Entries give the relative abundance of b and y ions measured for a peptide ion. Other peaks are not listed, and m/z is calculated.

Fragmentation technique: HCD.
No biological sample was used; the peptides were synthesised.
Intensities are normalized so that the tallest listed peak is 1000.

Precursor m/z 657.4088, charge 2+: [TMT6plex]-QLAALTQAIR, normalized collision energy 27
(175.119 870) = y1
(358.229 1000) = b1
(359.240 130) = y3
(471.313 670) = b2
(542.350 380) = b3
(588.346 140) = y5
(613.387 310) = b4
(701.430 100) = y6
(726.471 260) = b5
(772.468 300) = y7
(827.519 130) = b6
(843.505 540) = y8
(956.589 750) = y9
(1026.615 260) = b8
(1139.699 180) = b9

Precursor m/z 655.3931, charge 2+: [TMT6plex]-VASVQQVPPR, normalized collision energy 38
(175.119 481) = y1
(272.172 148) = y2
(329.239 876) = b1
(369.224 1000) = y3
(400.276 358) = b2
(468.293 148) = y4
(487.308 494) = b3
(586.376 457) = b4
(596.352 123) = y5
(714.435 469) = b5
(724.410 161) = y6
(823.478 123) = y7
(842.493 988) = b6
(910.510 284) = y8
(941.562 580) = b7
(981.548 753) = y9

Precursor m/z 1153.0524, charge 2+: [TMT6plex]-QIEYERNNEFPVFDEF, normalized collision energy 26
(358.229 143) = b1
(753.345 428) = y6
(776.883 143) = b10++
(874.944 428) = b12++
(948.478 428) = b13++
(1005.992 1000) = b14++
(1070.513 428) = b15++

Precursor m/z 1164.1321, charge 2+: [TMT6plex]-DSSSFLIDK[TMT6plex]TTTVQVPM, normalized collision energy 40
(247.111 1000) = y2
(345.197 860) = b1
(432.229 380) = b2
(519.261 400) = b3
(606.293 680) = b4
(726.411 510) = b9++
(753.362 950) = b5
(776.935 450) = b10++
(827.459 550) = b11++
(866.446 950) = b6
(877.982 760) = b12++
(927.517 330) = b13++
(979.530 380) = b7
(991.546 340) = b14++
(1094.557 840) = b8

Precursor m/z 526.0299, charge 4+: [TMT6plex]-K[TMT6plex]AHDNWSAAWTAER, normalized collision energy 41
(175.119 390) = y1
(265.846 50) = b3+++
(294.218 40) = b1++
(304.162 50) = y2
(304.189 90) = b4+++
(329.736 130) = b2++
(342.203 180) = b5+++
(375.199 240) = y3
(398.266 230) = b3++
(404.229 30) = b6+++
(433.240 20) = b7+++
(455.779 1000) = b4++
(476.246 650) = y4
(512.801 910) = b5++
(587.428 60) = b1
(605.840 180) = b6++
(649.356 220) = b7++
(658.465 40) = b2
(662.326 420) = y5
(684.875 120) = b8++
(720.393 40) = b9++
(733.363 330) = y6
(804.400 260) = y7
(891.432 160) = y8
(910.551 20) = b4
(1024.594 30) = b5

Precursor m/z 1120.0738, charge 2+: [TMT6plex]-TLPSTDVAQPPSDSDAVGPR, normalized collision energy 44
(175.119 110) = y1
(272.172 90) = y2
(329.193 100) = y3
(331.218 1000) = b1
(428.262 60) = y4
(444.302 430) = b2
(499.299 620) = y5
(541.355 10) = b3
(614.326 40) = y6
(628.387 30) = b4
(701.358 310) = y7
(729.434 20) = b5
(816.385 30) = y8
(844.461 280) = b6
(903.417 30) = y9
(943.530 60) = b7
(1000.469 40) = y10
(1014.567 40) = b8
(1097.522 150) = y11
(1142.625 20) = b9
(1296.618 20) = y13
(1395.686 40) = y14

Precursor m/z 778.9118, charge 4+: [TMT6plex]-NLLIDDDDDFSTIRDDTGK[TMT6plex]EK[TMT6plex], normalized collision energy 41
(288.197 40) = y3+++
(344.213 910) = b1
(376.276 1000) = y1
(457.297 950) = b2
(460.302 80) = y4++
(505.318 210) = y2
(507.300 50) = y9+++
(510.826 360) = y5++
(568.340 210) = y6++
(570.381 920) = b3
(619.016 480) = y12+++
(625.853 160) = y7++
(657.358 190) = y13+++
(683.465 330) = b4
(695.700 80) = y14+++
(734.043 70) = y15+++
(772.385 110) = y16+++
(798.492 350) = b5
(810.970 70) = y10++
(848.422 60) = y18+++
(854.486 80) = y11++
(913.519 200) = b6
(928.020 150) = y12++
(985.533 170) = y13++
(1020.645 100) = y5
(1028.546 110) = b7
(1043.047 90) = y14++
(1135.672 80) = y6
(1143.573 110) = b8
(1158.074 80) = y16++
(1215.587 120) = y17++
(1258.600 250) = b9

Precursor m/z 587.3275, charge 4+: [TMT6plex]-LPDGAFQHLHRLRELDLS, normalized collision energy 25
(106.050 400) = y1
(555.334 600) = b3
(569.820 200) = y9++
(597.992 1000) = y15+++
(612.355 400) = b4
(626.362 200) = y10++
(683.393 600) = b5
(694.891 600) = y11++
(710.059 800) = b16+++
(747.753 1000) = b17+++
(758.921 400) = y12++
(832.455 400) = y13++

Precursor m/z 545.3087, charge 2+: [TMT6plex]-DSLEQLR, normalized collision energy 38
(175.119 82) = y1
(288.203 7) = y2
(345.197 32) = b1
(416.262 32) = y3
(432.229 17) = b2
(545.304 1000) = y4
(658.388 7) = y5
(674.356 79) = b4
(745.420 66) = y6
(802.414 63) = b5
(915.498 18) = b6

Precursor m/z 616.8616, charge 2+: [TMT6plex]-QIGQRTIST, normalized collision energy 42
(120.066 110) = y1
(207.098 160) = y2
(358.229 1000) = b1
(406.751 380) = b5++
(438.251 130) = y8++
(457.274 160) = b6++
(471.313 640) = b2
(513.817 110) = b7++
(528.334 500) = b3
(557.333 200) = b8++
(577.330 100) = y5
(656.393 510) = b4
(705.389 40) = y6
(762.410 320) = y7
(812.494 20) = b5
(875.495 360) = y8
(913.542 50) = b6

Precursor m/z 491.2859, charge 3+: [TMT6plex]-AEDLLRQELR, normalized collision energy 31
(175.119 260) = y1
(288.203 580) = y2
(301.207 30) = b1
(351.206 10) = y5++
(407.748 20) = y6++
(417.246 40) = y3
(430.250 70) = b2
(464.290 1000) = y7++
(521.804 80) = y8++
(528.306 70) = b7++
(545.277 730) = b3
(586.325 20) = y9++
(592.827 680) = b8++
(649.369 170) = b9++
(658.361 470) = b4
(771.445 40) = b5

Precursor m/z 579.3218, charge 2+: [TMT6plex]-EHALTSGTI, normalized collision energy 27
(132.102 130) = y1
(233.150 275) = y2
(340.700 203) = b4++
(377.203 130) = y4
(391.224 406) = b5++
(434.740 130) = b6++
(463.251 536) = b7++
(478.251 188) = y5
(496.272 203) = b2
(513.775 1000) = b8++
(567.309 348) = b3
(680.393 507) = b4
(781.441 435) = b5
(925.494 174) = b7

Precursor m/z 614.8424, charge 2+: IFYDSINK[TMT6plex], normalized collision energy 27
(261.160 570) = b2
(345.721 30) = y4++
(376.276 210) = y1
(403.234 10) = y5++
(424.223 70) = b3
(484.766 300) = y6++
(490.319 1000) = y2
(539.250 130) = b4
(558.300 110) = y7++
(603.403 320) = y3
(626.282 100) = b5
(690.435 370) = y4
(739.366 60) = b6
(805.462 440) = y5
(853.409 10) = b7
(968.525 490) = y6
(1115.593 30) = y7